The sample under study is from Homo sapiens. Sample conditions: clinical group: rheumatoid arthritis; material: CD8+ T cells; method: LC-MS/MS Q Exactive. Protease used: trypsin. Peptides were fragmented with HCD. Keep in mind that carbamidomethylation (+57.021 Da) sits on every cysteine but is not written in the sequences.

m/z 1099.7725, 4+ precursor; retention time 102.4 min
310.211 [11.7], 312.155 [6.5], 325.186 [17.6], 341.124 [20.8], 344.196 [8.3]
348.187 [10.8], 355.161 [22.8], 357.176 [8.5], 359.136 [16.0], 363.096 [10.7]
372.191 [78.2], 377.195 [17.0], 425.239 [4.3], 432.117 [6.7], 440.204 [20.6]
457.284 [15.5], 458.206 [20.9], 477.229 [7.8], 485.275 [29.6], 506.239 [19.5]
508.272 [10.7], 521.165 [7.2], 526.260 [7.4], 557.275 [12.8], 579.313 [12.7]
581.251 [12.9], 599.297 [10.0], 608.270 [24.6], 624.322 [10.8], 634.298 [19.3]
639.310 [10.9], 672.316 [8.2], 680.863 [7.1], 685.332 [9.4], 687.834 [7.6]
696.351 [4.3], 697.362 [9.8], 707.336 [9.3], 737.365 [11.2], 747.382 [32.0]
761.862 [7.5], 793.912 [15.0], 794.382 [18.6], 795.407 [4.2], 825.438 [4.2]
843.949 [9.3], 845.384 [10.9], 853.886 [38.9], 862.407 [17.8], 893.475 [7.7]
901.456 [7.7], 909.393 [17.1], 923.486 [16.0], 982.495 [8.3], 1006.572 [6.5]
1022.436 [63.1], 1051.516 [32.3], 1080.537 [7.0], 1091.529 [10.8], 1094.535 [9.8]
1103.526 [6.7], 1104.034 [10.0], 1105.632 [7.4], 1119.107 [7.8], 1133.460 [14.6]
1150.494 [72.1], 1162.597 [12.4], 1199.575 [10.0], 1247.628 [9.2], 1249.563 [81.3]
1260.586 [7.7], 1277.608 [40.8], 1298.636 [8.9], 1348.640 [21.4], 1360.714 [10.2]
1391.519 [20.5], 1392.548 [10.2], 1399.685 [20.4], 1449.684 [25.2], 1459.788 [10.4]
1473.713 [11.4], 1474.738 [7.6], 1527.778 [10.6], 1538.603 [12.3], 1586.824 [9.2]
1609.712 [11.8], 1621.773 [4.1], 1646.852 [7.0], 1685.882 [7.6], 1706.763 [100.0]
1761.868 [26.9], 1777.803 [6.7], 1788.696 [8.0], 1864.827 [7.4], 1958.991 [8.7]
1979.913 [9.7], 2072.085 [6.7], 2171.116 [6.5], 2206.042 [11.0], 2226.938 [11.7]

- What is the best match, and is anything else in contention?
  [-17.0265]-QIFLPEPEQPSRLQDPVLVSCDSAPCTVVQCDLQEMAR [0.99]

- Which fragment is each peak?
  - y(3), 377.195
- y(4), 506.239
- y(5), 634.298
- y(6), 747.382
- y(7), 862.407
- y(8), 1022.436
- y(9), 1150.494
- y(10), 1249.563
- y(11), 1348.640
- y(12), 1449.684
- y(13), 1609.712
- y(14), 1706.763
- y(14)++, 853.886
- y(15), 1777.803
- y(16), 1864.827
- y(19), 2226.938
- b(3), 372.191
- b(4), 485.275
- b(14), 1646.852
- b(15), 1761.868
- y(7)-NH3, 845.384
- y(9)-NH3, 1133.460
- b(3)-NH3, 355.161
- a(3), 344.196
- a(4), 457.284
- internal PVL, 310.211
- internal DPV, 312.155
- internal LQD, 357.176
- internal PCT, 359.136
- internal SCD, 363.096
- internal DPVL, 425.239
- internal PCTV, 458.206
- internal PCTVV, 557.275
- internal PCTVVQ, 685.332
- internal PSRLQD, 697.362